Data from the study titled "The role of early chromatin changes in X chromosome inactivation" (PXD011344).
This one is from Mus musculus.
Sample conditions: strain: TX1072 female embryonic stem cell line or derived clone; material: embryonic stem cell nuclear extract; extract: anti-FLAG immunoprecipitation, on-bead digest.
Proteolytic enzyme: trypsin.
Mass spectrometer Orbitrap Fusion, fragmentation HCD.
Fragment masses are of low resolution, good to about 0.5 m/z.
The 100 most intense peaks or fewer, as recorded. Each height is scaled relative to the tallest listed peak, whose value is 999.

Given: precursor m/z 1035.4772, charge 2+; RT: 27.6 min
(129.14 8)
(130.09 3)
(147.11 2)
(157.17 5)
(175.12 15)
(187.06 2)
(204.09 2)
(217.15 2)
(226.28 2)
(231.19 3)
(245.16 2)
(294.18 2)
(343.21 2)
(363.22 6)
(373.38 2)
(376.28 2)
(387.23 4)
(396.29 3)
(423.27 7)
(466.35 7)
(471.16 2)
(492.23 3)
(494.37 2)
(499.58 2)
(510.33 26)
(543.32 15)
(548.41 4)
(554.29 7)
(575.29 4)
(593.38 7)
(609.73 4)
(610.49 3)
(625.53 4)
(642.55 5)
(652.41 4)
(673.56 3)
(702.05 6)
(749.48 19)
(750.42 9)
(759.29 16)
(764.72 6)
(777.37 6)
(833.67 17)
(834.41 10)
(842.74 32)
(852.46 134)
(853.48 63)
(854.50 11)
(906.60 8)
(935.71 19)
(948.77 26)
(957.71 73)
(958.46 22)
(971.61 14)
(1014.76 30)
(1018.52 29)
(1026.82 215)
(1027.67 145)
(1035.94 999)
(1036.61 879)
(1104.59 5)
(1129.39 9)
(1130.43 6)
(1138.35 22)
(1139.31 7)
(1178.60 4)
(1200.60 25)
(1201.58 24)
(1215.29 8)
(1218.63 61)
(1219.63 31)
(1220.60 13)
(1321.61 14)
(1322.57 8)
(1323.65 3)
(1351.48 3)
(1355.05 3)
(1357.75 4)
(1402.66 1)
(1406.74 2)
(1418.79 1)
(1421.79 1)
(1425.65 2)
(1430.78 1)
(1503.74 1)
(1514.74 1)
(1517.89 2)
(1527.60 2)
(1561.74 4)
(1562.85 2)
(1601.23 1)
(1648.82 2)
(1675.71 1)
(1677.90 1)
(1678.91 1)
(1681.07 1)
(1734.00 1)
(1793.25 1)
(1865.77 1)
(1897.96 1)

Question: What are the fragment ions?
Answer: 175.12 y(1) +R, 363.22 y(3) +MG, 593.38 y(5) +TE, 749.48 y(6) +R, 1218.63 y(10), 842.74 y(14)++, 935.71 y(16)++ +AD, 387.23 b(4), 543.32 b(5) +R, 852.46 b(8) +PPD, 1321.61 b(12), 948.77 b(17)++, 157.17 y(1)-H2O, 1104.59 y(9)-NH3, 1200.60 y(10)-H2O, 833.67 y(14)-H2O++, 834.41 b(8)-H2O, 1026.82 p-H2O++, 750.42 y(6) M+1, 853.48 b(8) M+1, 1219.63 y(10) M+1, 1322.57 b(12) M+1

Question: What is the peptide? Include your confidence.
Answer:
1. AEADRPPDPWADRTEMGR (prob. 0.99)

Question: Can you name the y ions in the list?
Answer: y1, y3, y5, y6, y10, y14 and y16.